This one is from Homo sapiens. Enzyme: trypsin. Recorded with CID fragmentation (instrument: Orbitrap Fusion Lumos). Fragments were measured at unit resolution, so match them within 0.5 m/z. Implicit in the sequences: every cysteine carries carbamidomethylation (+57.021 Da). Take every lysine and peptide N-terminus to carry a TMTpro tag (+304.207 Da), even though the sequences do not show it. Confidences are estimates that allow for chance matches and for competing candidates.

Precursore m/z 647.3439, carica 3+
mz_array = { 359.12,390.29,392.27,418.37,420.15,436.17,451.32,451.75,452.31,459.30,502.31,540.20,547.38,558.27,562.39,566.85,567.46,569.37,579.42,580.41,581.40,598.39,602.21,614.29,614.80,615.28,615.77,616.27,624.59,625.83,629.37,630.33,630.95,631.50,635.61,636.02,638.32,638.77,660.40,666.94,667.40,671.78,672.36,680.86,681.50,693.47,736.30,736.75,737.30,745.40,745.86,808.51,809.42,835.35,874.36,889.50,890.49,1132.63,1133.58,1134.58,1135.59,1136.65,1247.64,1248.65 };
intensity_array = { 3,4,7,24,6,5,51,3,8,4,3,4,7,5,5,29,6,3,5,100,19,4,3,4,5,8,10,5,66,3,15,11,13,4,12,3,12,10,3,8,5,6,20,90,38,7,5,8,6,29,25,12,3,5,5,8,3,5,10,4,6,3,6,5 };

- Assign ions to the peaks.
  y1 +K: 451.32
y2 +E: 580.41
y3 +I: 693.47
y4 +D: 808.51
b1 +S: 392.27
b4 +GPN: 660.40
b6 +TQ: 889.50
b7(2+) +N: 502.31
b8 +E: 1132.63
b8(2+): 566.85
b9 +D: 1247.64
b9(2+): 624.59
b10(2+) +I: 680.86
b11(2+) +E: 745.40
y2-18: 562.39
b9-18(2+) or b9-17(2+): 615.77
y2 13C: 581.40
y4 13C: 809.42
b6 13C: 890.49
b9 13C: 1248.65

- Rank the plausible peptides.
  SGPNTQNEDIEK
Reliability: very strong, 99%